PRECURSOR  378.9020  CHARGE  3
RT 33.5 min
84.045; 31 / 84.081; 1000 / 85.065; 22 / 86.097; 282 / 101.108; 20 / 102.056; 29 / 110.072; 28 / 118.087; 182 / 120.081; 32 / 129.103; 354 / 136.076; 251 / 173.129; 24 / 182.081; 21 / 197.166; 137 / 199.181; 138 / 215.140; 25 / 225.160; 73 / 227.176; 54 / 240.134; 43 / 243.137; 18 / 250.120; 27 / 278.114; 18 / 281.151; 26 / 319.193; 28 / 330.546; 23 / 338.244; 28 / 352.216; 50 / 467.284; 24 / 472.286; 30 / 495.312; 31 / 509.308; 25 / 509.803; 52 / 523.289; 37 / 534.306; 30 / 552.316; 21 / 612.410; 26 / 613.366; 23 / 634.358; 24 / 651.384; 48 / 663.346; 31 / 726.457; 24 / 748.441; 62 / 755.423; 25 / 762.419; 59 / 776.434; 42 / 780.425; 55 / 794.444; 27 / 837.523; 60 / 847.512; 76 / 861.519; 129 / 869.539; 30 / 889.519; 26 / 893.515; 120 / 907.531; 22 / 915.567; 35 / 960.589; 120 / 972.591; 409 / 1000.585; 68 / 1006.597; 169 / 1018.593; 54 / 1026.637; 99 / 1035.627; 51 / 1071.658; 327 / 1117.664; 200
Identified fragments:
118.09,y1 +V
281.15,y2 +Y
523.29,y4 +KN
651.38,y5 +K
780.43,y6 +E
893.52,y7 +L
1006.60,y8 +L
612.41,b5
509.31,b8^2 +KNY
634.36,y5-17
762.42,y6-18
225.16,b2-17
338.24,b3-17
467.28,b4-17
837.52,b7-17
1000.59,b8-17
101.11,a1
534.31,int(KKNY)
84.05,E-18 immonium
84.08,K-17 immonium
86.10,L/I immonium
102.06,E immonium
136.08,Y immonium
Interpretation: KLLEKKNYV
Estimated confidence: high
Other possibilities: none
Mods: none; Molecular formula: C53H91N13O14; Calculated mass: 1133.6808 Da; Share of listed intensity explained: 47%; Bond coverage: 7 of 8; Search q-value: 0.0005; Species: Homo sapiens; Observed mass: 1133.684 Da; Order not shown by the fragments: K6-N7

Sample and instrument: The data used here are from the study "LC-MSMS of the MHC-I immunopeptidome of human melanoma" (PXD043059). This sample is of Homo sapiens origin. Recorded for this sample: extract: MHC class I immunoprecipitated peptides. Keep in mind that nobody digested this sample with a protease before measuring it. Run on orbitrap.